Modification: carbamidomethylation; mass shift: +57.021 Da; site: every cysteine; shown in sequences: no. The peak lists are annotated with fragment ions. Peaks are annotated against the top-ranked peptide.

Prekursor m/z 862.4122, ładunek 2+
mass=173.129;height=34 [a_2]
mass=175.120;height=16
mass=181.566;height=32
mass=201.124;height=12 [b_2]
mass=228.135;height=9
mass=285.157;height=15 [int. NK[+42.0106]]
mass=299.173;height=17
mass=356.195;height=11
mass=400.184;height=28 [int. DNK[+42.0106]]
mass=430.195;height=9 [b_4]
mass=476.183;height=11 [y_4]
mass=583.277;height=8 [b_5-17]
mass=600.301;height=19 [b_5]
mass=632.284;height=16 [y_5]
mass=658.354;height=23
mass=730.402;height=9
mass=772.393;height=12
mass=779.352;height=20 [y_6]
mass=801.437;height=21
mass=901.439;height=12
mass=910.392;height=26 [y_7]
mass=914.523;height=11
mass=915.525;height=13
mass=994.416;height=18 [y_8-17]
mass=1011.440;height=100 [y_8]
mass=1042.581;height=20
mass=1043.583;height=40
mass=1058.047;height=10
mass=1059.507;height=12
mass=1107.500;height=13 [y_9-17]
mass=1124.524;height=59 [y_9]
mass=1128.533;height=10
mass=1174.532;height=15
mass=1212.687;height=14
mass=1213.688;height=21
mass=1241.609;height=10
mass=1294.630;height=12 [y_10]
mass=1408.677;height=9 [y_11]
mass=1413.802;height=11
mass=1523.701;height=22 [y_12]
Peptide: TVDNK[+42.0106]ITMFRPDMN
How sure: 0.99
Formula: C73H118N20O24S2 | Calculated mass: 1722.8069 Da | Intensity explained: 55% | Bond coverage: 9 of 13 | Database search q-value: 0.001 | Taxon: Saccharomyces cerevisiae | Observed mass: 1722.810 Da | Specificity: one end was not made by the enzyme | Order not fixed by the main ion series: T1-V2, P11-N14

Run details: The sample was obtained from Saccharomyces cerevisiae. Digestion: trypsin. Instrument used: Orbitrap Eclipse. Fragmentation used: HCD.